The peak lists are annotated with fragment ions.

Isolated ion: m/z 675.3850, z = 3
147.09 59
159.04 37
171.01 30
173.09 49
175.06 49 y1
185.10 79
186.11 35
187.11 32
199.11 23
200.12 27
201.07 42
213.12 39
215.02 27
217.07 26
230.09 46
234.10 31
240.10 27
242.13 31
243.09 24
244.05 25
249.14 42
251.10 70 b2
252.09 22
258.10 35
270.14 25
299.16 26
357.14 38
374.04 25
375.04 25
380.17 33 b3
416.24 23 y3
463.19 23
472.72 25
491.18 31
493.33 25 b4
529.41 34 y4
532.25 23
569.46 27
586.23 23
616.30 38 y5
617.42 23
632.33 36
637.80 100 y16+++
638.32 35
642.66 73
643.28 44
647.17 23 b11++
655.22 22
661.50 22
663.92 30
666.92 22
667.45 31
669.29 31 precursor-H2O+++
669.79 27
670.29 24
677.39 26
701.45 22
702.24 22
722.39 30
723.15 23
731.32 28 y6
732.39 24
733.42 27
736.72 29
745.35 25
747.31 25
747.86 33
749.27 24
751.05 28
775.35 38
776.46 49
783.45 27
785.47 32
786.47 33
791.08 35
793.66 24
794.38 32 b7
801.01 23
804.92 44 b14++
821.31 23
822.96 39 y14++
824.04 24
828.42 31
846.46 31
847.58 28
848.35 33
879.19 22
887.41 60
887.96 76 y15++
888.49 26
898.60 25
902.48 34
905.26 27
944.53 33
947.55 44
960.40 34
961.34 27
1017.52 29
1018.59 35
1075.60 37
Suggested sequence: LHELTSLLEEKDSLIKR, 0.99
Elemental formula: C89H154N24O29
Theoretical neutral mass: 2023.1314 Da
Error: +0.9 ppm
Share of listed intensity explained: 19%
Bond coverage: 10 of 16
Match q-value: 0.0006
From protein: Protein POF1B (POF1B, Q8WVV4)
Protein positions: 503-519
Neutral mass: 2023.133 Da

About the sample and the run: Source organism: Homo sapiens. Experimental condition: material: cervical cytology cells (ThinPrep liquid-based sample); method: Orbitrap Fusion, DDA. The sample was digested using trypsin. Fragment masses are of low resolution, good to about 0.5 m/z.